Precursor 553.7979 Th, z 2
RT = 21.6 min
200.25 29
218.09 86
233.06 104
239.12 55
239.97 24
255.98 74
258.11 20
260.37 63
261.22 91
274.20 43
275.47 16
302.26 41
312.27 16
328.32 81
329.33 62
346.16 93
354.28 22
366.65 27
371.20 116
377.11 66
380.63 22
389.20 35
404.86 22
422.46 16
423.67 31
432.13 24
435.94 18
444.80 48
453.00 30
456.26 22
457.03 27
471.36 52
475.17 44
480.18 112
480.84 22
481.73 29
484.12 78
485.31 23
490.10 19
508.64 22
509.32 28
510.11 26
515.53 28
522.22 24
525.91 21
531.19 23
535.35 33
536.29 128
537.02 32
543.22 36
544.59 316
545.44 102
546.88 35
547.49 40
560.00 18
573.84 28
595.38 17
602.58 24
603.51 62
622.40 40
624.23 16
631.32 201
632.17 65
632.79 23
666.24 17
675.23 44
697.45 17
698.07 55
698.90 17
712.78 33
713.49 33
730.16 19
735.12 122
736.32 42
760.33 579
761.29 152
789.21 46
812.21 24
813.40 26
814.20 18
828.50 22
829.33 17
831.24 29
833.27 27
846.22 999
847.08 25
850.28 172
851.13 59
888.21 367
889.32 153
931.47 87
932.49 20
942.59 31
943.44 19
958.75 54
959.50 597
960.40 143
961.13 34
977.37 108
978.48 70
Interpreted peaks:
377.11 → y3
846.22 → y8
959.50 → y9
480.18 → y9++
261.22 → b2
432.13 → b4
543.22 → b5-NH3
813.40 → b8-H2O
233.06 → a2
544.59 → p-H2O++
847.08 → y8 M+1
Top hit: FLGNQGLTEK - 99%
Theoretical neutral mass: 1105.5768 Da; Intensity explained: 32%; Backbone bonds with an ion: 4 of 9; Protein match: Chaperone protein ClpB (clpB, A0A2T5IAE4); Taxon: Trichococcus patagoniensis; Observed mass: 1105.581 Da; Order not fixed by the main ion series: G3-N4, Q5-L7, T8-K10

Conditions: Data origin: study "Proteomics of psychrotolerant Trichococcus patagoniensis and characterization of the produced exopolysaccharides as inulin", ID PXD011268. Sample organism: Trichococcus patagoniensis. Recorded for this sample: strain: DSM 18806T; material: cells; treatment: growth at 30 °C; extract: French press lysate, in-gel tryptic digest; fraction: gel slice a. Digestion was done with trypsin. Tandem mass spectra were obtained on LTQ Orbitrap by means of CID fragmentation. MS2 resolution: low (0.5 m/z tolerance).